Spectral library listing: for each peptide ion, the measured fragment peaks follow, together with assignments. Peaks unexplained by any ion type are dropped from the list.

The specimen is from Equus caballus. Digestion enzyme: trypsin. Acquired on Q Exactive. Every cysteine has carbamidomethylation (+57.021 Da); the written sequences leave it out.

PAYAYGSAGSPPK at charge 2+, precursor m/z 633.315
129.10[32] <y1-H2O>
130.09[14] <y1-NH3>
136.08[98] <imm Y>
141.07[16] <internal SA-H2O>
141.10[58] <a2>
147.11[37] <y1>
159.08[13] <internal SA>
169.10[80] <b2>
226.16[7] <y2-H2O>
244.17[41] <y2>
332.16[26] <b3>
341.22[100] <y3>
403.20[7] <b4>
700.36[14] <y8>
863.43[18] <y9>
Probability: 99%

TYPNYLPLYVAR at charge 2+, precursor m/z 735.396
136.08[41] <imm Y>
175.12[17] <y1>
237.12[46] <a2>
374.21[11] <internal YLP>
375.17[52] <internal YPN>
718.43[100] <y6>
831.51[21] <y7>
994.57[18] <y8>
1108.62[15] <y9>
1205.67[21] <y10>
Probability: 99%

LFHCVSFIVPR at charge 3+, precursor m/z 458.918
110.07[59] <imm H>
112.09[8] <imm R-NH3>
120.08[100] <imm F>
133.04[7] <imm C(cam)>
158.09[3] <y1-NH3>
175.12[53] <y1>
233.17[14] <a2>
255.15[29] <y2-NH3>
272.17[44] <y2>
371.24[36] <y3>
398.22[19] <b3>
445.17[7] <internal FHC>
484.33[40] <y4>
558.25[4] <b4>
631.39[17] <y5>
744.35[4] <b6>
Probability: 99%